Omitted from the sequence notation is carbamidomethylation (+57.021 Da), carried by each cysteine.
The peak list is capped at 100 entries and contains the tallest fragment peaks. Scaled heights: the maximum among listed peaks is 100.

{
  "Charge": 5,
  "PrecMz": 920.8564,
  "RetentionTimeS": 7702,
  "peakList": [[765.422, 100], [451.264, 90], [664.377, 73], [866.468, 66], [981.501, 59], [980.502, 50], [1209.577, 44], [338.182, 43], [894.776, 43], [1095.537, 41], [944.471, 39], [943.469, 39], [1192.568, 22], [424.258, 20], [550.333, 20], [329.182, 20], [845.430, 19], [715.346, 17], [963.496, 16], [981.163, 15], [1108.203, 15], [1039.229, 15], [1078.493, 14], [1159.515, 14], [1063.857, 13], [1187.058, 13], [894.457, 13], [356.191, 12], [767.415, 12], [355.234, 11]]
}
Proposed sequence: NITLKPMDIEEARLQMDLLGHDFFIYTDANDNTTNVLYR 90%
Modified residues: none
Chemical formula: C203H315N53O65S2
Error: +0.9 ppm
Matched intensity: 77%
Bonds covered: 14 of 38
From protein: Ribosome hibernation promoting factor (raiA, A0AAX1K1E3)
Observed mass: 4599.246 Da
Peak identities: b3 = 329.18; y2 = 338.18; b4-H2O = 424.26; y3 = 451.26; y4 = 550.33; y5 = 664.38; y6 = 765.42; b22+++ = 845.43; y7 = 866.47; b23+++ = 894.46; b24+++ = 943.47; y8-NH3 = 963.50; y8 = 980.50; b25+++ = 981.16; y8 isotope = 981.50; y9 = 1095.54; y10-NH3 = 1192.57; y10 = 1209.58

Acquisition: The origin of the sample is Streptococcus mutans serotype C. Protein cleavage by trypsin. Instrument = Q Exactive HF.